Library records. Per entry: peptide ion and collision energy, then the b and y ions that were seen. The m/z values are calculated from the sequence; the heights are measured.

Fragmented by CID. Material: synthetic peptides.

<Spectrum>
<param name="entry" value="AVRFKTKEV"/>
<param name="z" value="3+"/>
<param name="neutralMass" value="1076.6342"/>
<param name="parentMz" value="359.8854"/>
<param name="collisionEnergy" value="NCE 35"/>
<MZ>118.086 164.111 171.113 237.645 238.639 247.129 301.692 302.687 327.214 352.216 375.224 376.221 416.264 454.272 474.282 476.271 480.785 503.806 602.377 604.366 703.425 751.435 831.520</MZ>
<ab>14 1 14 1 11 3 24 10 73 5 9 5 52 96 15 48 100 49 31 2 4 1 1</ab>
<ion>"y1" "b3²⁺" "b2" "b4²⁺" "y4²⁺" "y2" "b5²⁺" "y5²⁺" "b3" "b6²⁺" "y3" "y6²⁺" "b7²⁺" "y7²⁺" "b4" "y4" "b8²⁺" "y8²⁺" "b5" "y5" "b6" "y6" "b7"</ion>
</Spectrum>

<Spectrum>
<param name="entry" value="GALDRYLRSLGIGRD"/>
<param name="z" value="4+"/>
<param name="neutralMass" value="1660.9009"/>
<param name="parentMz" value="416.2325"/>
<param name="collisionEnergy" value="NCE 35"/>
<MZ>129.066 134.045 145.577 174.087 230.629 242.150 257.143 259.140 290.146 291.835 338.674 344.858 347.167 357.177 359.198 383.884 395.216 401.560 435.918 437.249 439.254 458.261 460.251 474.260 493.791 510.295 511.955 517.273 535.634 573.325 575.322 601.836 630.357 658.378 676.341 710.886 717.389 789.425</MZ>
<ab>2 1 1 1 1 1 1 1 1 1 1 1 5 1 1 1 1 1 1 1 1 1 1 13 1 1 100 1 1 1 1 5 1 1 1 1 1 1</ab>
<ion>"b2" "y1" "y2²⁺" "y3²⁺" "y4²⁺" "b3" "b5²⁺" "y5²⁺" "y2" "y8³⁺" "b6²⁺" "b9³⁺" "y3" "b4" "y7²⁺" "y10³⁺" "b7²⁺" "b11³⁺" "y11³⁺" "y8²⁺" "b12³⁺" "b13³⁺" "y4" "y12³⁺" "y9²⁺" "b14³⁺" "y13³⁺" "y5" "y14³⁺" "b10²⁺" "y10²⁺" "b11²⁺" "y6" "b12²⁺" "b6" "y12²⁺" "y7" "b7"</ion>
</Spectrum>

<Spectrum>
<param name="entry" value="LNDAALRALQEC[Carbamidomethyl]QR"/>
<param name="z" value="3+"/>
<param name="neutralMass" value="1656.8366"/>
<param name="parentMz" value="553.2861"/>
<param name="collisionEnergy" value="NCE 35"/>
<MZ>175.119 228.134 232.108 296.629 303.178 343.161 360.658 377.714 413.233 414.198 417.200 452.719 463.208 469.775 485.235 530.769 533.804 587.311 592.251 598.320 598.325 622.830 658.349 678.340 715.862 720.309 742.370 754.421 772.884 825.458 833.393 904.431 938.542 1066.600</MZ>
<ab>1 9 1 1 1 6 2 1 2 4 1 1 3 4 2 10 6 17 8 2 2 40 28 1 100 11 2 1 27 2 1 2 1 1</ab>
<ion>"y1" "b2" "y3²⁺" "y4²⁺" "y2" "b3" "y5²⁺" "b7²⁺" "b8²⁺" "b4" "y6²⁺" "y7²⁺" "y3" "b9²⁺" "b5" "y8²⁺" "b10²⁺" "y9²⁺" "y4" "b6" "b11²⁺" "y10²⁺" "y11²⁺" "b12²⁺" "y12²⁺" "y5" "b13²⁺" "b7" "y13²⁺" "b8" "y6" "y7" "b9" "b10"</ion>
</Spectrum>

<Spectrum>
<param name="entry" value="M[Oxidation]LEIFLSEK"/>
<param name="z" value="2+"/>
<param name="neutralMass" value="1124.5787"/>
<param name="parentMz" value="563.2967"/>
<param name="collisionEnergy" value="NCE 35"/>
<MZ>238.639 261.127 276.155 312.174 363.187 390.169 433.237 476.271 503.253 623.340 650.322 736.424 763.406 850.438 865.467 978.551 979.480</MZ>
<ab>1 33 14 1 30 44 2 19 16 61 11 75 14 4 100 9 5</ab>
<ion>"y4²⁺" "b2" "y2" "y5²⁺" "y3" "b3" "y7²⁺" "y4" "b4" "y5" "b5" "y6" "b6" "b7" "y7" "y8" "b8"</ion>
</Spectrum>

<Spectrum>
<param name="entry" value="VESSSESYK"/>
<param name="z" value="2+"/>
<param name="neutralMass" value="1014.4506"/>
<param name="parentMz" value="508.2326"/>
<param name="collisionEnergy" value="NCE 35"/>
<MZ>147.113 229.118 310.176 316.150 350.661 394.177 397.208 403.182 458.698 490.214 526.251 613.283 619.257 700.315 706.289 787.347 869.352 916.389</MZ>
<ab>1 31 1 3 1 1 2 2 3 25 2 11 1 8 1 100 1 8</ab>
<ion>"y1" "b2" "y2" "b3" "y6²⁺" "y7²⁺" "y3" "b4" "y8²⁺" "b5" "y4" "y5" "b6" "y6" "b7" "y7" "b8" "y8"</ion>
</Spectrum>

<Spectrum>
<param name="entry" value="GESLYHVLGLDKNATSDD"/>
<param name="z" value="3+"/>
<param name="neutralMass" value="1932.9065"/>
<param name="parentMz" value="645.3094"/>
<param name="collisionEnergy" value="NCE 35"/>
<MZ>187.071 249.072 274.103 336.104 344.158 375.667 387.187 393.693 433.180 437.151 450.235 478.745 489.722 508.189 518.233 550.251 574.775 592.801 622.231 624.309 656.848 687.310 692.839 713.870 749.388 750.326 774.370 786.378 799.912 830.912 843.428 865.353 874.429 899.462 900.942 956.484 978.437 1035.459 1069.568 1148.543 1184.595 1247.611 1312.690</MZ>
<ab>1 9 1 10 1 1 1 1 2 12 13 2 3 2 8 2 2 9 5 5 5 2 3 8 49 20 14 4 59 4 45 30 58 9 100 5 2 12 4 1 2 1 1</ab>
<ion>"b2" "y2" "b3" "y3" "b6²⁺" "y7²⁺" "b4" "b7²⁺" "y8²⁺" "y4" "b8²⁺" "b9²⁺" "y9²⁺" "y5" "y10²⁺" "b5" "y11²⁺" "b11²⁺" "y6" "y12²⁺" "b12²⁺" "b6" "y13²⁺" "b13²⁺" "b14²⁺" "y7" "y14²⁺" "b7" "b15²⁺" "y15²⁺" "b16²⁺" "y8" "y16²⁺" "b8" "b17²⁺" "b9" "y9" "y10" "b10" "y11" "b11" "y12" "b12"</ion>
</Spectrum>

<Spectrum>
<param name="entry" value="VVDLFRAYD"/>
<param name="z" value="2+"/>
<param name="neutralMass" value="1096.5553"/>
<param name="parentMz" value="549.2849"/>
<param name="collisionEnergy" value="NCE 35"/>
<MZ>199.144 297.108 314.171 368.145 392.703 401.235 427.255 450.217 482.766 499.751 524.246 574.324 671.315 730.425 784.399 801.462 899.426 964.525 998.494</MZ>
<ab>21 12 21 3 1 2 13 2 49 3 16 6 42 10 13 24 100 11 2</ab>
<ion>"b2" "y2" "b3" "y3" "y6²⁺" "b7²⁺" "b4" "y7²⁺" "b8²⁺" "y8²⁺" "y4" "b5" "y5" "b6" "y6" "b7" "y7" "b8" "y8"</ion>
</Spectrum>

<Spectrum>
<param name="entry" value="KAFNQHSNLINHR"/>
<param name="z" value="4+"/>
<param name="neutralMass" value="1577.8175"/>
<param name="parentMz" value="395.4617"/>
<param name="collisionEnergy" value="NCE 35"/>
<MZ>156.593 174.108 175.119 180.440 200.139 213.614 218.134 231.129 242.794 256.149 270.156 285.159 295.158 309.819 312.178 326.698 330.846 347.208 347.514 363.688 383.720 385.209 407.204 411.546 423.223 426.221 427.236 461.251 464.225 468.909 484.248 495.765 520.767 539.305 559.794 577.309 589.309 616.816 634.331 652.389 690.350 726.368 766.432 813.400 853.464 927.443 990.523 1040.527</MZ>
<ab>2 1 5 1 1 6 1 1 1 1 3 1 1 1 9 2 4 1 1 4 4 2 2 2 1 100 39 21 16 3 60 8 73 6 1 3 1 8 2 1 1 1 1 1 1 1 1 1</ab>
<ion>"y2²⁺" "b3²⁺" "y1" "y4³⁺" "b2" "y3²⁺" "y5³⁺" "b4²⁺" "b6³⁺" "y6³⁺" "y4²⁺" "y7³⁺" "b5²⁺" "b8³⁺" "y2" "y5²⁺" "y8³⁺" "b3" "b9³⁺" "b6²⁺" "y6²⁺" "b10³⁺" "b7²⁺" "y10³⁺" "b11³⁺" "y3" "y7²⁺" "b4" "b8²⁺" "b12³⁺" "y12³⁺" "y8²⁺" "b9²⁺" "y4" "y9²⁺" "b10²⁺" "b5" "y10²⁺" "b11²⁺" "y5" "y11²⁺" "b6" "y6" "b7" "y7" "b8" "y8" "b9"</ion>
</Spectrum>

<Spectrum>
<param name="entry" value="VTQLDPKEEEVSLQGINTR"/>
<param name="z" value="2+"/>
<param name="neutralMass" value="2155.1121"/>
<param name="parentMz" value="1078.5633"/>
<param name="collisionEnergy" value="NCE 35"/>
<MZ>329.182 390.210 442.266 503.294 557.293 560.315 585.288 623.325 654.346 678.338 687.847 688.374 751.894 782.441 798.909 800.420 801.458 827.420 883.962 888.490 911.483 914.476 987.558 991.507 1029.029 1040.526 1116.601 1169.568 1245.643 1268.637 1355.669 1374.686 1468.753 1502.781 1596.812 1599.834 1653.833 1714.861 1766.917 1827.945 1880.960 1956.003 1982.008</MZ>
<ab>2 4 2 3 16 16 1 1 1 1 1 12 2 3 1 100 21 2 1 32 4 4 16 1 5 11 12 3 13 6 1 16 3 2 5 78 1 5 1 1 1 1 1</ab>
<ion>"b3" "y3" "b4" "y4" "b5" "y5" "b10²⁺" "y11²⁺" "b6" "b12²⁺" "y12²⁺" "y6" "y13²⁺" "b7" "b14²⁺" "y14²⁺" "y7" "b15²⁺" "b16²⁺" "y8" "b8" "y16²⁺" "y9" "b18²⁺" "y18²⁺" "b9" "y10" "b10" "y11" "b11" "b12" "y12" "b13" "y13" "b14" "y14" "b15" "y15" "b16" "y16" "b17" "y17" "b18"</ion>
</Spectrum>

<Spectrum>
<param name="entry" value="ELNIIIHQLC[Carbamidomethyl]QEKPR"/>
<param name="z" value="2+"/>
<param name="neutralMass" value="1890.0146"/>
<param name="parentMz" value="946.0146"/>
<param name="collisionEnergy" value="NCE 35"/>
<MZ>272.172 357.177 400.267 470.261 481.277 529.309 529.774 583.345 598.304 617.834 654.846 657.368 681.864 696.429 711.388 746.385 767.930 810.432 817.398 824.951 833.488 858.959 881.493 930.483 961.547 1058.541 1074.631 1195.600 1234.661 1308.684 1362.720 1421.768 1491.762 1534.852 1619.857 1648.895 1716.910 1761.979</MZ>
<ab>2 8 13 11 1 4 4 11 16 1 15 12 1 5 13 1 8 1 27 18 15 1 17 37 10 39 11 100 5 61 3 21 15 1 13 1 1 1</ab>
<ion>"y2" "b3" "y3" "b4" "b8²⁺" "y4" "y8²⁺" "b5" "y9²⁺" "b10²⁺" "y10²⁺" "y5" "b11²⁺" "b6" "y11²⁺" "b12²⁺" "y12²⁺" "b13²⁺" "y6" "y13²⁺" "b7" "b14²⁺" "y14²⁺" "y7" "b8" "y8" "b9" "y9" "b10" "y10" "b11" "y11" "b12" "y12" "b13" "y13" "b14" "y14"</ion>
</Spectrum>

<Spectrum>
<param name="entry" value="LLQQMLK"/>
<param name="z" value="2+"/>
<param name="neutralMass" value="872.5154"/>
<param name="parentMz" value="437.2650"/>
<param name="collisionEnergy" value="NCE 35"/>
<MZ>147.113 227.175 260.152 260.197 324.181 355.234 380.723 391.237 483.293 519.296 614.333 647.354 727.417 760.439</MZ>
<ab>5 24 4 4 6 5 3 3 1 13 4 100 11 8</ab>
<ion>"y1" "b2" "y4²⁺" "y2" "y5²⁺" "b3" "y6²⁺" "y3" "b4" "y4" "b5" "y5" "b6" "y6"</ion>
</Spectrum>

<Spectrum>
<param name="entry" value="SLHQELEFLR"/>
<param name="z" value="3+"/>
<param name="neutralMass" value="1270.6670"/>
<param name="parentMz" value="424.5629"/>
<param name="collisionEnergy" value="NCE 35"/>
<MZ>144.605 175.119 201.123 218.139 233.624 282.661 288.203 298.145 338.182 339.203 354.687 403.724 419.209 435.271 466.241 467.753 492.743 536.283 549.285 564.314 592.825 595.283 677.398 708.367 806.441 837.410 934.499 984.479</MZ>
<ab>1 12 2 11 1 4 17 8 4 7 50 1 1 100 3 2 6 11 3 92 1 26 5 17 1 6 1 1</ab>
<ion>"y2²⁺" "y1" "b2" "y3²⁺" "b4²⁺" "y4²⁺" "y2" "b5²⁺" "b3" "y5²⁺" "b6²⁺" "y6²⁺" "b7²⁺" "y3" "b4" "y7²⁺" "b8²⁺" "y8²⁺" "b9²⁺" "y4" "y9²⁺" "b5" "y5" "b6" "y6" "b7" "y7" "b8"</ion>
</Spectrum>